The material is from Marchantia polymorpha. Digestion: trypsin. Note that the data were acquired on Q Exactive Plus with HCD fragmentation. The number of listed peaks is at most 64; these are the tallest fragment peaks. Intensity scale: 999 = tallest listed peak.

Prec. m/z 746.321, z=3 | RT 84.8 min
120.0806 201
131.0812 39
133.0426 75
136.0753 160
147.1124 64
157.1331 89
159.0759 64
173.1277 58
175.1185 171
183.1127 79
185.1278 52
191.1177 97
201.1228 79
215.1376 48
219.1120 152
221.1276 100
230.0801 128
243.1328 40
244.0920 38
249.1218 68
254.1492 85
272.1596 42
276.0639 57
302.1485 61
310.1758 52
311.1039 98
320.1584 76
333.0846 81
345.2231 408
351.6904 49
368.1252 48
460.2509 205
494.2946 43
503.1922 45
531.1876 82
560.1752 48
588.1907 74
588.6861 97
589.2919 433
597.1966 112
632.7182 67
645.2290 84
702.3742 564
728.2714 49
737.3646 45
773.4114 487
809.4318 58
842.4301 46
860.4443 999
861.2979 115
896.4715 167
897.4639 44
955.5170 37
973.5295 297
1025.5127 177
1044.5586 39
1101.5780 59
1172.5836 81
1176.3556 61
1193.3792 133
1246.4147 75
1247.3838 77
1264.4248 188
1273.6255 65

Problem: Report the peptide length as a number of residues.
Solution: The peptide has 20 residues.

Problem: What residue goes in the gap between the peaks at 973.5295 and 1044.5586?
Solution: The residue mass of alanine (A) is 71.0371, which matches the gap of 71.0291.

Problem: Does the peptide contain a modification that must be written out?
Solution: Yes: oxidation on M2 and carbamidomethylation on C8.

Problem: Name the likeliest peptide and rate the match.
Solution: YM(ox)GYNTDC(cam)DGALSAIEDGLR (99%)

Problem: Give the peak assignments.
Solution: {"131.0812": "SA-CO internal", "133.0426": "imm. C(cam)", "136.0753": "imm. Y", "157.1331": "AL-CO internal", "159.0759": "SA internal", "173.1277": "LS-CO internal", "175.1185": "y1+", "183.1127": "LS-H2O internal", "185.1278": "AL internal", "201.1228": "LS internal", "215.1376": "IE-CO internal", "243.1328": "IE internal", "244.0920": "DGA internal", "254.1492": "ALS-H2O internal", "272.1596": "ALS internal", "276.0639": "DC(cam) internal", "311.1039": "b2+", "333.0846": "C(cam)DG internal", "345.2231": "y3+", "351.6904": "y6++", "368.1252": "b3+", "460.2509": "y4+", "503.1922": "a4+", "531.1876": "b4+", "589.2919": "y5+", "645.2290": "b5+", "702.3742": "y6+", "728.2714": "b6-H2O+", "773.4114": "y7+", "842.4301": "y8-H2O+", "860.4443": "y8+", "861.2979": "b7+", "955.5170": "y9-H2O+", "973.5295": "y9+", "1044.5586": "y10+", "1101.5780": "y11+", "1176.3556": "b10-NH3+", "1193.3792": "b10+", "1246.4147": "b11-H2O+", "1247.3838": "b11-NH3+", "1264.4248": "b11+"}

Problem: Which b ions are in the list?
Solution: b2, b3, b4, b5, b7, b10 and b11.

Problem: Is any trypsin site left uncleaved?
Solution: Missed sites: 0.